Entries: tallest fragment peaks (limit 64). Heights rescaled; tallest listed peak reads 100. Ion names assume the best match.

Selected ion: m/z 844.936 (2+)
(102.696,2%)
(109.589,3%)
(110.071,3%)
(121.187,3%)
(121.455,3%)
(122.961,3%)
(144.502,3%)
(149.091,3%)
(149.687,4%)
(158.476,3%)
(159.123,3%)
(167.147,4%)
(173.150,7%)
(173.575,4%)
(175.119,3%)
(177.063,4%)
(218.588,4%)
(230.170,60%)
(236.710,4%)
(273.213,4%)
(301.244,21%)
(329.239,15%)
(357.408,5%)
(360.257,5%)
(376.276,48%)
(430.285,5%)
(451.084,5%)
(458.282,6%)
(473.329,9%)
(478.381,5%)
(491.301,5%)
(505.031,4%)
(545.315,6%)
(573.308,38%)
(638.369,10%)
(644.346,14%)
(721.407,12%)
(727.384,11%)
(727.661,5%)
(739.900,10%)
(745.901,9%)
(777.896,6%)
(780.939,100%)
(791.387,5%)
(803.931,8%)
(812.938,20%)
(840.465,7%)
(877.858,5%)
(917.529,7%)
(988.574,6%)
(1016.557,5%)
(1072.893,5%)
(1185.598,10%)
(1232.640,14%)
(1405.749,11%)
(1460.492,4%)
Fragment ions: 376.276 = y1+ +K[TMT6plex]; 491.301 = y2+ +D; 638.369 = y3+ +F; 329.239 = b1+ +[TMT6plex]-V; 458.282 = b2+ +E; 573.308 = b3+ +D; 644.346 = b4+ +A; 791.387 = b5+ +M[Oxidation]; 721.407 = y4-CH4SO+; 727.384 = b5-CH4SO+; 840.465 = b6-CH4SO+; 301.244 = a1+; 430.285 = a2+; 545.315 = a3+; 812.938 = parent-CH4SO++; 230.170 = tag ion
Proposed peptides:
1. [TMT6plex]-VEDAM[Oxidation]LM[Oxidation]FDK[TMT6plex] [99%]
PTMs: a TMT 6/10/11-plex tag on the N-terminus, oxidation on M5, oxidation on M7 and a TMT 6/10/11-plex tag on K10; Elemental formula: C68[13C]8H123N13[15N]2O23S2; Cleavages seen: 8 of 9; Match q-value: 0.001; Measured neutral mass: 1687.857 Da; Stretches of unproven order: L6-M7

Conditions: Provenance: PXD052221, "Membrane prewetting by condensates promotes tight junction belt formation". The sample was prepared from Canis lupus familiaris. Time-resolved APEX2 proximity proteomics of ZO-1 in MDCK-II cells after a calcium switch, to follow how tight junction composition changes during belt assembly. Samples are compared with the calcium-depleted state (time zero) using TMT10plex labelling. Conditions of this sample: strain: MDCK-II. The peptides result from digestion with trypsin. Instrument used: Orbitrap Fusion Lumos.